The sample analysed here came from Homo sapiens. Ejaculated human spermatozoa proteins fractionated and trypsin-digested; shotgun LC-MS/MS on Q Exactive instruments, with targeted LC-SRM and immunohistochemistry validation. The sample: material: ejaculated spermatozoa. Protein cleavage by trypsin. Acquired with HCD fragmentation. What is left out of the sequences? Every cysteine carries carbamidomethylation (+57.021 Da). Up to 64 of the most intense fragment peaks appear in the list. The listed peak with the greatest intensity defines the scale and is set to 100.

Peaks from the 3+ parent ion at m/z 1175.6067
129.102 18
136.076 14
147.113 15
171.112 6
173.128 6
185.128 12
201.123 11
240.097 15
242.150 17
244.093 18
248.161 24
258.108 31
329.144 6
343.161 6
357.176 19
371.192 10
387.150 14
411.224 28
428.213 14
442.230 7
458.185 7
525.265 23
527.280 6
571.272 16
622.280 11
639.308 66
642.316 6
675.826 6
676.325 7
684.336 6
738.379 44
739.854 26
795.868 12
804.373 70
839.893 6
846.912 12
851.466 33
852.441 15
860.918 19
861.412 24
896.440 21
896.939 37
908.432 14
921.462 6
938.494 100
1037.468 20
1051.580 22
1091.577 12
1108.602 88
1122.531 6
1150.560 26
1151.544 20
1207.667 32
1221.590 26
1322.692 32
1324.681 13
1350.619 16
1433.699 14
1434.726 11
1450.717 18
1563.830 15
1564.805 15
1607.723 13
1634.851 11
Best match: VTYESEKAELAEQEIAVALQDVGISLVNNYTK (very high, 99%)
Modifications: none | Chemical formula: C155H250N38O55 | Calculated monoisotopic mass: 3523.7934 Da | Precursor mass error: +1.4 ppm | Protein match: Intermembrane lipid transfer protein VPS13A (VPS13A, Q96RL7) | Protein positions: 2510-2541
Explained peaks: 147.113: y1 +K, 248.161: y2 +T, 411.224: y3 +Y, 525.265: y4 +N, 639.308: y5 +N, 738.379: y6 +V, 851.466: y7 +L, 938.494: y8 +S, 1051.580: y9 +I, 1108.602: y10 +G, 1207.667: y11 +V, 1322.692: y12 +D, 1563.830: y14 +LQ, 1634.851: y15 +A, 201.123: b2 +VT, 908.432: b8, 1037.468: b9 +E, 1150.560: b10 +L, 1221.590: b11 +A, 1350.619: b12 +E, 675.826: b12^2, 739.854: b13^2 +Q, 1607.723: b14 +E, 804.373: b14^2, 860.918: b15^2 +I, 896.440: b16^2 +A, 129.102: y1-H2O, 622.280: y5-NH3, 921.462: y8-NH3, 1091.577: y10-NH3, 795.868: b14-NH3^2, 1434.726: b27-H2O^2, 173.128: a2, 171.112: internal AV, 185.128: internal LA, 240.097: internal EQ-H2O, 242.150: internal LQ, 244.093: internal QD, 258.108: internal EQ, 329.144: internal AEQ, 343.161: internal QDV, 357.176: internal LQD, 371.192: internal QEI, 387.150: internal EQE, 428.213: internal ALQD, 442.230: internal LAEQ, 458.185: internal AEQE, 136.076: Imm-Y, 676.325: b12^2 isotope, 861.412: b15^2 isotope, 896.939: b16^2 isotope